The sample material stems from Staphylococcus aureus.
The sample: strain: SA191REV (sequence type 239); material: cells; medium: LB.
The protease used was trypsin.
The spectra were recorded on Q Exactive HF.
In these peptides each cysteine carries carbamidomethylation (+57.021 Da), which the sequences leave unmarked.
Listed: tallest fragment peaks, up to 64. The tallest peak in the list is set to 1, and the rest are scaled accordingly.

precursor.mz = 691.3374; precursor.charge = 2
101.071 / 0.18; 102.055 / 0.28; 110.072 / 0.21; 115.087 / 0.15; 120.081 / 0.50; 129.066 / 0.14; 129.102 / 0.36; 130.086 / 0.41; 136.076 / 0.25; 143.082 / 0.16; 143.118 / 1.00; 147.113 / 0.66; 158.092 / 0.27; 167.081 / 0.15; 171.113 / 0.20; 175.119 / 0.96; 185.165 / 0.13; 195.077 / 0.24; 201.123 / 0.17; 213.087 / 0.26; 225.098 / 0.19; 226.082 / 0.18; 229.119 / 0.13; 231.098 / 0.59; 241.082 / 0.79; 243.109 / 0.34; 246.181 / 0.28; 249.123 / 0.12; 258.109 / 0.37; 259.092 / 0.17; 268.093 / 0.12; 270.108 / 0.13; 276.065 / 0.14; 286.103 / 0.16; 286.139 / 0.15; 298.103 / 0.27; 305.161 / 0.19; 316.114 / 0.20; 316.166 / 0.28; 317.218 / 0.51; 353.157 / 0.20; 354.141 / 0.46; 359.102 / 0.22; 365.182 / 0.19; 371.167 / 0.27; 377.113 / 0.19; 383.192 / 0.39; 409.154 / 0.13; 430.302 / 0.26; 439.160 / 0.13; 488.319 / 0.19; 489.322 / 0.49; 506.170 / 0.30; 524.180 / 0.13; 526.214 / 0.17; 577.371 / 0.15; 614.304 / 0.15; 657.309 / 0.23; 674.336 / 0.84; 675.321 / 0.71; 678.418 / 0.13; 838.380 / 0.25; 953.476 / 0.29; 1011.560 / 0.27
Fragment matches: b2-H2O (241.082); y1 (147.113); a2 (231.098); y3 (317.218); imm F (120.081); y1-NH3 (130.086); y1-H2O (129.102); y8 (953.476); y2 (246.181); a1 (102.055); b3-H2O (298.103); y4 (430.302); internal-DCT-H2O (359.102); b3 (316.114); internal-DCT (377.113); b2 (259.092); b5-H2O (526.214); internal-GID (286.139); y5 (577.371); y6 (678.418); internal-DCTF (524.180); internal-CTF (409.154)
Call: EEGIDCTFIAVK (near certain)
Error: +0.5 ppm | Backbone bonds with an ion: 9 of 11 | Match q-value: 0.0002 | Protein's organism: Staphylococcus aureus | Observed mass: 1380.660 Da | Order taken from the database: D5-C6